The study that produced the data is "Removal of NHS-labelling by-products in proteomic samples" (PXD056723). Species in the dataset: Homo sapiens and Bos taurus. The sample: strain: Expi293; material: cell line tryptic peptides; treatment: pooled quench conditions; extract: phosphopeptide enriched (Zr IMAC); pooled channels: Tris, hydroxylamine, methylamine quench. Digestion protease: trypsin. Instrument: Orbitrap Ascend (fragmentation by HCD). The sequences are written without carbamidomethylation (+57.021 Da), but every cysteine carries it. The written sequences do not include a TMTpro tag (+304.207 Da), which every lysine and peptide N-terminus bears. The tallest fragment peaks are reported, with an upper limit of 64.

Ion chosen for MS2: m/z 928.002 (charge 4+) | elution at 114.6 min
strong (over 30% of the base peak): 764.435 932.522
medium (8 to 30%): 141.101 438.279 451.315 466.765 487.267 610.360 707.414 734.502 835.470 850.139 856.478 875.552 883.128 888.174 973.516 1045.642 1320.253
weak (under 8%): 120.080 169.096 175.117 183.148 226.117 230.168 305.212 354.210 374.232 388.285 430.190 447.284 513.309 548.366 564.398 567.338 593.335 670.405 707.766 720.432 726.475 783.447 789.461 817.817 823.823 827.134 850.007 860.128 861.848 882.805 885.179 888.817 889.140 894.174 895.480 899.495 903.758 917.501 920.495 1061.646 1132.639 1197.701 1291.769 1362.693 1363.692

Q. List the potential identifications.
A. {"S[+79.9663]KS[+79.9663]PPKVPIVIQDDSLPAGPPPQIR": "confident"}

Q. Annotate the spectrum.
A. 141.101 is int(PA-CO), 169.096 is int(PA), 175.117 is y(1), 226.117 is int(PQ), 305.212 is cleaved tag, 354.210 is y(6)++, 466.765 is y(9)++, 487.267 is b(3)-H3PO4++, 513.309 is y(4), 593.335 is y(5)-NH3, 610.360 is y(5), 707.414 is y(6), 726.475 is int(PPKV), 764.435 is y(7), 835.470 is y(8), 850.007 is b(7)-H3PO4++, 899.495 is y(17)-H2O++, 932.522 is y(9), 1132.639 is y(11), 1362.693 is y(13), 1363.692 is y(13) M+1

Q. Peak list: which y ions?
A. y1, y4, y5, y6, y7, y8, y9, y11 and y13.